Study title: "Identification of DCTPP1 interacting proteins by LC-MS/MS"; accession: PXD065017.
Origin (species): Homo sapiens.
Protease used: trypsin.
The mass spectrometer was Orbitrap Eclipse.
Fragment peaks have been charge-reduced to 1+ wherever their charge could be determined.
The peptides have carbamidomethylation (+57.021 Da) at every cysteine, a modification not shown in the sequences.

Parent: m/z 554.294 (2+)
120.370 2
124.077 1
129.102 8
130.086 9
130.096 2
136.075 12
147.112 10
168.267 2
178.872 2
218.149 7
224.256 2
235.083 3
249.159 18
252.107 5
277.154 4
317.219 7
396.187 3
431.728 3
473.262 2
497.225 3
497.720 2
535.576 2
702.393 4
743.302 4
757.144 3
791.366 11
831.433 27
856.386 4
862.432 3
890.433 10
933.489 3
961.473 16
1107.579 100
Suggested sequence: YIENRDVAK 99%
PTMs: none; Bonds covered: 5 of 8; Residues the ladder does not order: Y1-I2, N4-D6
Peak assignments: precursor = 1107.579, y7 = 831.433, a2 = 249.159, b8 = 961.473, immonium Y = 136.075, b6 = 791.366, b7 = 890.433, y1 = 147.112, y1-NH3 = 130.086, y1-H2O = 129.102, y2 = 218.149, y3 = 317.219, b2 = 277.154, y6 = 702.393, b6++ = 396.187